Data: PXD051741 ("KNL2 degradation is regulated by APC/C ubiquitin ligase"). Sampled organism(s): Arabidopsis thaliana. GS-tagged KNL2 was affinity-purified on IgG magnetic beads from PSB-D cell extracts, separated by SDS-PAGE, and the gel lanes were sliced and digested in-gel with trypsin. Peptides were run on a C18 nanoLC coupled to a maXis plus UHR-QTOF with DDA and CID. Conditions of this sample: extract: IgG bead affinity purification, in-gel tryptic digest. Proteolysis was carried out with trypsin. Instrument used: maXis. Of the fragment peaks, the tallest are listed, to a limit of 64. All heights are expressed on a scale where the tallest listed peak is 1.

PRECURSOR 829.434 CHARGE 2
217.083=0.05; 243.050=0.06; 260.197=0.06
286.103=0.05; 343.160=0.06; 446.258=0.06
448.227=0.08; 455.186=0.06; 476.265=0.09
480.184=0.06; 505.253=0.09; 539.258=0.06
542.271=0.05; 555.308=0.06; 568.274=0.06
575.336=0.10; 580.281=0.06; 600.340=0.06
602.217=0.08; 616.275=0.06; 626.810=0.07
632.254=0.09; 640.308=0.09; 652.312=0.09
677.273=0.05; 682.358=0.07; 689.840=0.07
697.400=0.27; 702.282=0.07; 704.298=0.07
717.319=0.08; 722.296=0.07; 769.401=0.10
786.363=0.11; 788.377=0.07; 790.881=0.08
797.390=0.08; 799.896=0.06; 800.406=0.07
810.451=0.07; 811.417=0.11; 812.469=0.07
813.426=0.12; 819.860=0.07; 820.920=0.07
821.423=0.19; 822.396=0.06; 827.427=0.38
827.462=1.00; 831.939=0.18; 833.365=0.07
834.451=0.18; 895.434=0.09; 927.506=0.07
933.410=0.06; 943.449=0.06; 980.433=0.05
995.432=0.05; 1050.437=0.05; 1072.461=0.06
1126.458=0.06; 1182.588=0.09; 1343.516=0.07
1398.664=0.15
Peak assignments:
m/z 260.197: y2 +LK
m/z 476.265: y4 +SE
m/z 575.336: y5 +V
m/z 697.400: b6
m/z 542.271: b9^2 +PC(cam)E
m/z 1182.588: b10 +V
m/z 1398.664: b12 +SE
m/z 943.449: y8-18
m/z 626.810: b11-17^2
m/z 820.920: prec-17^2
Peptide: RLEGLQPC(cam)EVSELK
Conf.: 0.90
Elemental formula: C70H120N20O24S; Theoretical neutral mass: 1656.8505 Da; Share of listed intensity explained: 16%; Bonds covered: 4 of 13; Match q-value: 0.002